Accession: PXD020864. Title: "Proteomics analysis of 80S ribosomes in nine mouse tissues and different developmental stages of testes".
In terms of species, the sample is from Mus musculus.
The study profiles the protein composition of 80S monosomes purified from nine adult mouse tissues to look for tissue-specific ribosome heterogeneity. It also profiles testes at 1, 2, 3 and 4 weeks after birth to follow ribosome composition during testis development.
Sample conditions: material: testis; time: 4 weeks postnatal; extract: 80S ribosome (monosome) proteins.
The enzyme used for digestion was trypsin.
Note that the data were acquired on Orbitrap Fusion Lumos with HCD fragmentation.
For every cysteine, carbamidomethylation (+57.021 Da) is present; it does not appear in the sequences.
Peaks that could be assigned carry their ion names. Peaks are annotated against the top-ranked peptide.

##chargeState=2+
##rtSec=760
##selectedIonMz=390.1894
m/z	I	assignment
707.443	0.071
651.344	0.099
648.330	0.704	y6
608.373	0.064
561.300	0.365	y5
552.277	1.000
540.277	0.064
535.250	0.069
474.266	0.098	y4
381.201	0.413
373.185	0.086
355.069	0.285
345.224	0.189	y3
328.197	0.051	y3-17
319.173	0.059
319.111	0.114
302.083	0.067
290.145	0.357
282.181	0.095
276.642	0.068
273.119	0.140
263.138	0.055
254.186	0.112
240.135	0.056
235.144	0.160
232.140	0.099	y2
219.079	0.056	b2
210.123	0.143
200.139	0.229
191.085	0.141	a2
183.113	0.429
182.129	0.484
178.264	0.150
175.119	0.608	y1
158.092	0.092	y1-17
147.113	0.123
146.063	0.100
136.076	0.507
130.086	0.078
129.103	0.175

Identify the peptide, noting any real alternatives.
1. MSSEIGR [99%]

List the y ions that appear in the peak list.
y1, y2, y3, y4, y5 and y6.